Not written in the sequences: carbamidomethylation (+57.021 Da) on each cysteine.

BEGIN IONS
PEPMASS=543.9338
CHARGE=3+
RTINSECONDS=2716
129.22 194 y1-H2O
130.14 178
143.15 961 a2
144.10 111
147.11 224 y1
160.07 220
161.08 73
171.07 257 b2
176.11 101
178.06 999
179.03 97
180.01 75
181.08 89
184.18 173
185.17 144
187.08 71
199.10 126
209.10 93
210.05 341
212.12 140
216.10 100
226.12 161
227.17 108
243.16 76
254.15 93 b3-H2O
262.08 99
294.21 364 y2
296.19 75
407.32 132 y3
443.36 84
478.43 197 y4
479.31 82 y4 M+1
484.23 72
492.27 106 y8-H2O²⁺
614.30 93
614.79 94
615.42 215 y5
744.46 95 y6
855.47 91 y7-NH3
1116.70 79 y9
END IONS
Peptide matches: {"GLTNQDEQEHALFK": "almost certain"}
Molecular formula: C70H108N20O25
Mass error: +0.1 ppm
Cleavages seen: 8 of 13
Neutral mass: 1628.780 Da
Termini: one end was not made by the enzyme

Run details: Proteolysis was carried out with trypsin. Fragmentation by HCD. Fragment m/z values are accurate only to about 0.5.